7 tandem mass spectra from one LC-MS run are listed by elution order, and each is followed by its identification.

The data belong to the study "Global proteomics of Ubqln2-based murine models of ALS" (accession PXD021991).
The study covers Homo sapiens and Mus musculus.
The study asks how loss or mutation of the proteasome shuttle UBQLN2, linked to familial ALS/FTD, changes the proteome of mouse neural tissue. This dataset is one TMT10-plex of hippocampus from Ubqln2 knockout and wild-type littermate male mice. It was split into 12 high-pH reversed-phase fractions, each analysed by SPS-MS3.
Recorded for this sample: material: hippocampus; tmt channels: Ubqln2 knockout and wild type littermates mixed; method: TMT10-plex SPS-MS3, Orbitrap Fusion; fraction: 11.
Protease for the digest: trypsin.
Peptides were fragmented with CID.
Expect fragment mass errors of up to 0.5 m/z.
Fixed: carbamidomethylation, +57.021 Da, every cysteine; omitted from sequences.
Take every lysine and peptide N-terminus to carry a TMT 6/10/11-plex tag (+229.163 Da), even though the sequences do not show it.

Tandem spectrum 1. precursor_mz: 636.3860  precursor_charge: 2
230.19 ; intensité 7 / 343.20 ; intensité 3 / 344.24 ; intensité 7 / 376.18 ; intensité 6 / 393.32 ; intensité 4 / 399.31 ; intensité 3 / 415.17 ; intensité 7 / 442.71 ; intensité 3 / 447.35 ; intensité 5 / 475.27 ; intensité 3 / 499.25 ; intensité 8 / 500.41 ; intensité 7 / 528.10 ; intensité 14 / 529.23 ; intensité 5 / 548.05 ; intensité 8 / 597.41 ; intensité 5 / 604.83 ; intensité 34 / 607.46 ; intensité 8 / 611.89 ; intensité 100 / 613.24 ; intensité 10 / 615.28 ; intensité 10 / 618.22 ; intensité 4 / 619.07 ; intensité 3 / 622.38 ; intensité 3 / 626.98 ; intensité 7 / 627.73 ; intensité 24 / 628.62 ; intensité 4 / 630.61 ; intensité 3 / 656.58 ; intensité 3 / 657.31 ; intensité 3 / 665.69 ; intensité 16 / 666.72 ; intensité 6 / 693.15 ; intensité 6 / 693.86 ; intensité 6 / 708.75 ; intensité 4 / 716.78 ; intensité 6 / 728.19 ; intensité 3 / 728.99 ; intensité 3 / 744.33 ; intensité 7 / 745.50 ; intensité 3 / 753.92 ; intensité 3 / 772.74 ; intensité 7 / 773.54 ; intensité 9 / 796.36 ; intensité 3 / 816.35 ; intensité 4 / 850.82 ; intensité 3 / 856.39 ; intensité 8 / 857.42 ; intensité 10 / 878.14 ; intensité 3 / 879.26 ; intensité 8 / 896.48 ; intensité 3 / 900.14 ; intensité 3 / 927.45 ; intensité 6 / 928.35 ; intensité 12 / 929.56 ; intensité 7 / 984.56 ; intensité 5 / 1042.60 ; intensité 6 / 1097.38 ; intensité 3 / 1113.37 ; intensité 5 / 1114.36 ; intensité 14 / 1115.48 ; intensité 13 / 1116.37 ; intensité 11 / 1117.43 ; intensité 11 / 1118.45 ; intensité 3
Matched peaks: {"y6": 657.31, "y7": 744.33, "y8": 857.42, "y9": 928.35, "b1": 344.24, "b2": 415.17, "b3": 528.10, "b4": 615.28, "b6": 856.39, "b7": 927.45, "b8": 984.56, "b4-H2O": 597.41, "b3 13C": 529.23, "y7 13C": 745.50}
Candidates, best first:
  NALSLQAGLR (99%)
Precursor error: +1.1 ppm
Neutral mass: 1270.757 Da

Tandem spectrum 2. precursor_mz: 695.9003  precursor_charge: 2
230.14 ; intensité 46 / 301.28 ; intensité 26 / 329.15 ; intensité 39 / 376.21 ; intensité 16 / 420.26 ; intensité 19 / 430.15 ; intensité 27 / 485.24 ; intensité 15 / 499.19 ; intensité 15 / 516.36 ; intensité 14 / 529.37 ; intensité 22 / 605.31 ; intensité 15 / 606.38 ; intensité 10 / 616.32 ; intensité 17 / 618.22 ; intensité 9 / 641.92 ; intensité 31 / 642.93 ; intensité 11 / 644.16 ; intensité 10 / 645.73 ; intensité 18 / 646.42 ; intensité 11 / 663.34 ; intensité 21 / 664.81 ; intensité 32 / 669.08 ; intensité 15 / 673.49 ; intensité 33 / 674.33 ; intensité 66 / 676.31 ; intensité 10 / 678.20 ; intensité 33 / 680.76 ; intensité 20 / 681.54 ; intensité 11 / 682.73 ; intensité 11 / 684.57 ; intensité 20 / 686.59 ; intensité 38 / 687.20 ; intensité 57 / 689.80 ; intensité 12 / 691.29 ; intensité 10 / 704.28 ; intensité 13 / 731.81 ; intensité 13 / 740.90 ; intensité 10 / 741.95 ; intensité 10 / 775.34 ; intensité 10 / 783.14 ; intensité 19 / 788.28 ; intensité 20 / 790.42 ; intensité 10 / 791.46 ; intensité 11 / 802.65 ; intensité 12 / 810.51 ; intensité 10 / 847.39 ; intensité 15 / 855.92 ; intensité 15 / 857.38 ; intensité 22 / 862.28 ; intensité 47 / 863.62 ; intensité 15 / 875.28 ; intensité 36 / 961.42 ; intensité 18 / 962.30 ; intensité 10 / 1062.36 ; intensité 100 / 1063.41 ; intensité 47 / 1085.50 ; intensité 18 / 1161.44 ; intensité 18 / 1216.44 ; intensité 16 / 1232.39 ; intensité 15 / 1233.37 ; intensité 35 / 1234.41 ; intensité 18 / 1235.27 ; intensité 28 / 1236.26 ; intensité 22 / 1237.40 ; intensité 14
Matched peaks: {"y4": 516.36, "y6": 704.28, "y7": 775.34, "y8": 862.28, "y9": 961.42, "y10": 1062.36, "b1": 329.15, "b2": 430.15, "b3": 529.37, "b4": 616.32, "b6": 788.28, "b7": 875.28, "b9": 1085.50, "b10": 1216.44, "y4-NH3": 499.19, "b7-H2O": 857.38, "precursor-H2O^2": 686.59, "y9 13C": 962.30, "y10 13C": 1063.41}
Candidates, best first:
  VTVSATSPLMR (99%)
Precursor error: +0.6 ppm
Neutral mass: 1389.786 Da

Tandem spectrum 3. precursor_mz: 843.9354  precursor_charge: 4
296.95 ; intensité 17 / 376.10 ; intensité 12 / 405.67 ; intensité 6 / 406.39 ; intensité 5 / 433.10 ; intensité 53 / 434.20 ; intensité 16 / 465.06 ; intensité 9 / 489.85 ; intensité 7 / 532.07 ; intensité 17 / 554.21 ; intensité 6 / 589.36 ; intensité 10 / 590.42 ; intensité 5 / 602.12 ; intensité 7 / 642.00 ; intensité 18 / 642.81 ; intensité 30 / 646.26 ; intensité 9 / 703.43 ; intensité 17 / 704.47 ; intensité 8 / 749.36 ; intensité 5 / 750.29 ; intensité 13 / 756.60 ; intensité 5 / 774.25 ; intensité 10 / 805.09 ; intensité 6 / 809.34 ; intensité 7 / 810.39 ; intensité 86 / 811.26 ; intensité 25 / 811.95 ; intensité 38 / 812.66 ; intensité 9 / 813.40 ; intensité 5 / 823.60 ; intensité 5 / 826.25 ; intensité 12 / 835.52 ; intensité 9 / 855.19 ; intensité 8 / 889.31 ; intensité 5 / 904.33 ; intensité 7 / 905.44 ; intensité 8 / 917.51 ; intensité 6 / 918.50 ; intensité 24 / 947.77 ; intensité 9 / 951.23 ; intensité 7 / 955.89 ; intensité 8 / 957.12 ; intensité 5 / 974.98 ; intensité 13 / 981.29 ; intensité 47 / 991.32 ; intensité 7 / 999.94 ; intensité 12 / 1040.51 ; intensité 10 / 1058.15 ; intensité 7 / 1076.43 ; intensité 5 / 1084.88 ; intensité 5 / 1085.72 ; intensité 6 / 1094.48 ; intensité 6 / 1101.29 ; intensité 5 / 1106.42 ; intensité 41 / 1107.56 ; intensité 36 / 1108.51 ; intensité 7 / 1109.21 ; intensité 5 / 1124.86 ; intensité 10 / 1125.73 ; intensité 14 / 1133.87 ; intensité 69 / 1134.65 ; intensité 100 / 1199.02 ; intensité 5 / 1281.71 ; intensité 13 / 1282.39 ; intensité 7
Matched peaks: {"y1": 376.10, "y2": 433.10, "y3": 532.07, "y4": 589.36, "y5": 646.26, "y6": 703.43, "y7": 774.25, "y23^2": 1133.87, "y26^2": 1281.71, "b6": 810.39, "b9": 1106.42, "b18^2": 955.89, "y22-H2O^2": 1076.43, "y23-H2O^2": 1124.86, "y2 13C": 434.20, "y6 13C": 704.47, "b6 13C": 811.26, "b9 13C": 1107.56}
Candidates, best first:
  GNLQPAPAQPPGDPAAQASVSNGEDAGGGVGK (90%)
Precursor error: +0.4 ppm
Species: Mus musculus
Neutral mass: 3371.712 Da

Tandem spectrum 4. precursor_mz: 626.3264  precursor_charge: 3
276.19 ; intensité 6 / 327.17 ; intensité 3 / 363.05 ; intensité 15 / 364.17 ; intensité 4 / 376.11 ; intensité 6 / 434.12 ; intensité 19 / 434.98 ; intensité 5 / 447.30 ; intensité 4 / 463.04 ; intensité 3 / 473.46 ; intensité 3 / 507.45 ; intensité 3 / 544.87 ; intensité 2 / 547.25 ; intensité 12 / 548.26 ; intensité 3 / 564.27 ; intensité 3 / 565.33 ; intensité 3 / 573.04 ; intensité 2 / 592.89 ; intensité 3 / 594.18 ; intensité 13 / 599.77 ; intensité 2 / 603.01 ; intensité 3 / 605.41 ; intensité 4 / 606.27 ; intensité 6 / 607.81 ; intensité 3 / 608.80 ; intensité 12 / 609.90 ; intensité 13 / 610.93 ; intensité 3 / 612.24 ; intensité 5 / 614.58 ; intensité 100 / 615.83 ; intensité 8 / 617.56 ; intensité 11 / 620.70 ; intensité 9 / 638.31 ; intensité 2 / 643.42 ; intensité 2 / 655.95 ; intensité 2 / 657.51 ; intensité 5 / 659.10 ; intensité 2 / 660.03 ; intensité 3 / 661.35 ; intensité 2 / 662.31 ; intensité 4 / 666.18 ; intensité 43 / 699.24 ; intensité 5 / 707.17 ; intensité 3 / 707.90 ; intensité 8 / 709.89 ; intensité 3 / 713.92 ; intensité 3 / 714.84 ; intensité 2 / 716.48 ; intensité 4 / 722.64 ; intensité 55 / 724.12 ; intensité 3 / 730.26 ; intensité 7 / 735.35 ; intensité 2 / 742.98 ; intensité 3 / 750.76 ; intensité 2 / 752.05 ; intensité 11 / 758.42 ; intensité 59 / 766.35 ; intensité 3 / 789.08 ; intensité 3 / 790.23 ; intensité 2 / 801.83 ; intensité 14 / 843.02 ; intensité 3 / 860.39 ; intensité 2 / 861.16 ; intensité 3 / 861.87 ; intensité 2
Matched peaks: {"y2": 276.19, "y3": 363.05, "y4": 434.12, "y5": 547.25, "b4": 730.26, "b9^2": 666.18, "b10^2": 722.64, "b12^2": 801.83, "y3 13C": 364.17, "y4 13C": 434.98, "y5 13C": 548.26}
Candidates, best first:
  QQMLDQDELLASTR (90%)
Precursor error: +0.6 ppm
Neutral mass: 1875.957 Da

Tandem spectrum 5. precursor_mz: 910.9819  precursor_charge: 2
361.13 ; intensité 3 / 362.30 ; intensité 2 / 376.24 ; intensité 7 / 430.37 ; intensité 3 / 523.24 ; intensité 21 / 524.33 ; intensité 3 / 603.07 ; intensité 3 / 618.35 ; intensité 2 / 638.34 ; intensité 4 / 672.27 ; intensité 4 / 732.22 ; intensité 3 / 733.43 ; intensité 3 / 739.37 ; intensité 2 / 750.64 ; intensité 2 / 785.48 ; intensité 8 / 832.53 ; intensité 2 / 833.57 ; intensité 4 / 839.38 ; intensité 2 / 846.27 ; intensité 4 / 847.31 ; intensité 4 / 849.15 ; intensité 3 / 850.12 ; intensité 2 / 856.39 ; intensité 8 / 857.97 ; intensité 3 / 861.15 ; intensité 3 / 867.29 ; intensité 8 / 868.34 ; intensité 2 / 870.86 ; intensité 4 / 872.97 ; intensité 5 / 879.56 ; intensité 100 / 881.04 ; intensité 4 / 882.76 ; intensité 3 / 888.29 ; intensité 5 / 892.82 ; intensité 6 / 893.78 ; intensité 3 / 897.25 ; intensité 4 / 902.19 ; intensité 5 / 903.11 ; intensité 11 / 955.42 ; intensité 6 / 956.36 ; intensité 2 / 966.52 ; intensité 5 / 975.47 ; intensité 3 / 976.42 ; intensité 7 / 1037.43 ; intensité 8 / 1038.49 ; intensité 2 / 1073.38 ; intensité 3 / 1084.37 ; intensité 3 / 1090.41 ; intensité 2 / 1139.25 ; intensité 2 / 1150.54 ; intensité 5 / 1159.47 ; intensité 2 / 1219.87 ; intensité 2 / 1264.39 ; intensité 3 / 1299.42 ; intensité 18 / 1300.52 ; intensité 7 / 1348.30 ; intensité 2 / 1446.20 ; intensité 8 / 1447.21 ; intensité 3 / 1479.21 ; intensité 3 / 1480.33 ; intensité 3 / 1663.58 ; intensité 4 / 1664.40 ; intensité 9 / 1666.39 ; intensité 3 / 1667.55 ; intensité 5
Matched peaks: {"y1": 376.24, "y3": 618.35, "y6": 975.47, "b1": 361.13, "b5": 846.27, "b9-NH3": 1299.42, "b9-NH3 13C": 1300.52}
Candidates, best first:
  MLEENPEMLEK (90%)
Precursor error: +1.5 ppm
Species: Mus musculus
Neutral mass: 1819.949 Da

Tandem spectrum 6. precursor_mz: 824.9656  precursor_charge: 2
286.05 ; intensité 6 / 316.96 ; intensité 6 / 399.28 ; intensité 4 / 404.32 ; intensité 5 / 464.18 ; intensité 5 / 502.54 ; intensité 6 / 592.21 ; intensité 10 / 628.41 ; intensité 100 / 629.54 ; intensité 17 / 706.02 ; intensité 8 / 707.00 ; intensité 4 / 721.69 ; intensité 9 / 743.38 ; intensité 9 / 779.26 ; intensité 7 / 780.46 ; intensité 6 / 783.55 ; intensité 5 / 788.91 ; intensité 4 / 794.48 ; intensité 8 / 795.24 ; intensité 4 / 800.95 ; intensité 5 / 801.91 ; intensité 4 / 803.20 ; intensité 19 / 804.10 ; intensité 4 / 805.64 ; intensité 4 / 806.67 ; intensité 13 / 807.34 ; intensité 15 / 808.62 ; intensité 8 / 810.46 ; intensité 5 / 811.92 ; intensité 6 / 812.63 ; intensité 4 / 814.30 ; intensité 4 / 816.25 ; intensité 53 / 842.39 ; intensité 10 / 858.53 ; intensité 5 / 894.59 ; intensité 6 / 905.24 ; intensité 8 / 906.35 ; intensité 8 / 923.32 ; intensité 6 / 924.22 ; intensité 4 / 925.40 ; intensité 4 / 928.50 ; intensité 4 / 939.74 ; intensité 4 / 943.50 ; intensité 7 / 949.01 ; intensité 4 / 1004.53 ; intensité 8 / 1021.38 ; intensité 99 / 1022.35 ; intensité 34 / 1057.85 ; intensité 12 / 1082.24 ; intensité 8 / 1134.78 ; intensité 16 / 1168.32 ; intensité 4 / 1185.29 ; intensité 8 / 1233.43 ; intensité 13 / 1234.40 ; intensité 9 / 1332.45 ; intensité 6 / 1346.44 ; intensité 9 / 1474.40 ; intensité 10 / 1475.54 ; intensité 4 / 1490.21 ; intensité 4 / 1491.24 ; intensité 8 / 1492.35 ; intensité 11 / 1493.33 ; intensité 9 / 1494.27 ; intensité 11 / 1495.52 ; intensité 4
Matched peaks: {"y5": 628.41, "y6": 743.38, "y7": 842.39, "y8": 943.50, "b1": 316.96, "b2": 464.18, "b3": 592.21, "b5": 807.34, "b6": 906.35, "b7": 1021.38, "b9": 1233.43, "b10": 1346.44, "y2-NH3": 286.05, "b7-NH3": 1004.53, "a5": 779.26, "precursor-H2O^2": 816.25, "y5 13C": 629.54, "b7 13C": 1022.35, "b9 13C": 1234.40}
Candidates, best first:
  SFQNTVDLVIQR (99%)
Precursor error: +1.2 ppm
Neutral mass: 1647.917 Da

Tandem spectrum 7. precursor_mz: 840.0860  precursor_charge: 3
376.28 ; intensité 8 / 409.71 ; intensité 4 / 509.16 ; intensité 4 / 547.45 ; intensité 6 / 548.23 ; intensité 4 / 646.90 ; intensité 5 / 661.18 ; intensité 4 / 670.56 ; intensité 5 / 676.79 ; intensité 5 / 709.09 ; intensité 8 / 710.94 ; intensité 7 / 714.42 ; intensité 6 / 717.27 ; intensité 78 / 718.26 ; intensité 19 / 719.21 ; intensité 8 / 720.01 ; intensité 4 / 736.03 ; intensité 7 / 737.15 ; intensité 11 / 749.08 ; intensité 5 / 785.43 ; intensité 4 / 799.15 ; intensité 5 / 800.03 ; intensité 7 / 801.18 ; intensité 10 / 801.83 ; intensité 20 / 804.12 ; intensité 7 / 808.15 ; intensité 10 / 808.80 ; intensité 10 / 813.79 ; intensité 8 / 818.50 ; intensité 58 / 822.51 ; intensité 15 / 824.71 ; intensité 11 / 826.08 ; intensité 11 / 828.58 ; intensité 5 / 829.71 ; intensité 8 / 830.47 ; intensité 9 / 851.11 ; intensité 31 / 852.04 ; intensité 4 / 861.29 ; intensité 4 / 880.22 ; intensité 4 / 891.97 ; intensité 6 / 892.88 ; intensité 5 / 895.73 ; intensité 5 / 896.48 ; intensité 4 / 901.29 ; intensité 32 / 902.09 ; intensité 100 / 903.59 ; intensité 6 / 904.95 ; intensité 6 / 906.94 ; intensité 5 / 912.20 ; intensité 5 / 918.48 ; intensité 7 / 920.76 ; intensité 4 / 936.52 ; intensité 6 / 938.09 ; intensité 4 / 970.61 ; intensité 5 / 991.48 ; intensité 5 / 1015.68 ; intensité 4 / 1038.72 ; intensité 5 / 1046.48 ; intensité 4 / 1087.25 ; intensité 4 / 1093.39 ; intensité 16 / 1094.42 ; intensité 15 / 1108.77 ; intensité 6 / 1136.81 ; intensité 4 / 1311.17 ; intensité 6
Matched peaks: {"y1": 376.28, "y4": 717.27, "y5": 818.50, "y7": 1046.48, "b4": 709.09, "b5": 822.51, "b8": 1093.39, "b11^2": 737.15, "b12^2": 801.83, "b13^2": 851.11, "b14^2": 901.29, "y4 13C": 718.26}
Candidates, best first:
  CTAFLDGVSEYEVTPDEK (90%)
Precursor error: +0.4 ppm
Species: Mus musculus
Neutral mass: 2517.236 Da